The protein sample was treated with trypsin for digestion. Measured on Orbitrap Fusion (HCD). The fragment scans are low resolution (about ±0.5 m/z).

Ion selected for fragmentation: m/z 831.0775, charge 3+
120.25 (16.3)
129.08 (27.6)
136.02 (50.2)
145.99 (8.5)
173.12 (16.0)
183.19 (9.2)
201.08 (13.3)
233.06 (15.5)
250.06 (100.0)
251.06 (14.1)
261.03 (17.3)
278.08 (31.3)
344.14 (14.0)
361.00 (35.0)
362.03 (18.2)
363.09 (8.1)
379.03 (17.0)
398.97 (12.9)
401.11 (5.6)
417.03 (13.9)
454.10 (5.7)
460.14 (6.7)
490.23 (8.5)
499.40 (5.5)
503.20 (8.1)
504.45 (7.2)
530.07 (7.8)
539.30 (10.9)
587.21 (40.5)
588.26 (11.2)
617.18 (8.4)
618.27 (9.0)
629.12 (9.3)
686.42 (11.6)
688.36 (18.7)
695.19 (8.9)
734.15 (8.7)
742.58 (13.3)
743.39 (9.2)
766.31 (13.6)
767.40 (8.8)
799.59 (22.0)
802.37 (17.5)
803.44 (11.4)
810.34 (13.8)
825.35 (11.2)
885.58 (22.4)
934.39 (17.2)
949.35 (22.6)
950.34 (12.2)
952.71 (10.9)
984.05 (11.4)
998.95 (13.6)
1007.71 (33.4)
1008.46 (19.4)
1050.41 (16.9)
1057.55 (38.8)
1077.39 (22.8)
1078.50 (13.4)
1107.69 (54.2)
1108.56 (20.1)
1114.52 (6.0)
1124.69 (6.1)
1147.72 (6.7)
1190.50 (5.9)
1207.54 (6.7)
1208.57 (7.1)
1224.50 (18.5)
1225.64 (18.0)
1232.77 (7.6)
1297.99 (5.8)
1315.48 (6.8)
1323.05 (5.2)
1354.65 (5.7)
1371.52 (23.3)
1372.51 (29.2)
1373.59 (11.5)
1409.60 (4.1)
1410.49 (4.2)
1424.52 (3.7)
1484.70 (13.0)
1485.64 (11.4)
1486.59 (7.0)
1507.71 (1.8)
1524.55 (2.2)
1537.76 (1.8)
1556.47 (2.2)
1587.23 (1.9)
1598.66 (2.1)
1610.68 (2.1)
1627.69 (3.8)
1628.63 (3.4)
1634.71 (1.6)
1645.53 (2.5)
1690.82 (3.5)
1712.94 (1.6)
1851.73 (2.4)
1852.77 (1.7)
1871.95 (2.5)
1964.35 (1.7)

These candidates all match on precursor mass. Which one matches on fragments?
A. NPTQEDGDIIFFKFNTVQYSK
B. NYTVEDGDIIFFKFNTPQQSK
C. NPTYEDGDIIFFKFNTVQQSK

Choice B, NYTVEDGDIIFFKFNTPQQSK.

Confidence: 99%
Assignments: 250.06 = a2 | 1107.69 = y19 2+ | 136.02 = Imm-Y | 587.21 = y5 | 361.00 = b3-H2O | 1007.71 = y17 2+ | 278.08 = b2 | 129.08 = y1-H2O | 1371.52 = y11 | 1077.39 = y9 | 949.35 = y8 | 885.58 = y15 2+ | 799.59 = y13 2+ | 688.36 = y6 | 1224.50 = y10 | 1225.64 = y10 isotope | 802.37 = y7 | 261.03 = b2-NH3 | 379.03 = b3 | 344.14 = y3-H2O | 1078.50 = y9 isotope | 1484.70 = y12 | 950.34 = y8 isotope | 686.42 = y11 2+ | 1485.64 = y12 isotope | 803.44 = y7 isotope | 588.26 = y5 isotope | 825.35 = precursor-H2O 3+ | 952.71 = b16 2+ | 539.30 = y9 2+ | 629.12 = y16 3+ | 490.23 = y4 | 1207.54 = y10-NH3 | 460.14 = b4-H2O | 1354.65 = y11-NH3 | 1524.55 = b13-H2O | 1712.94 = y14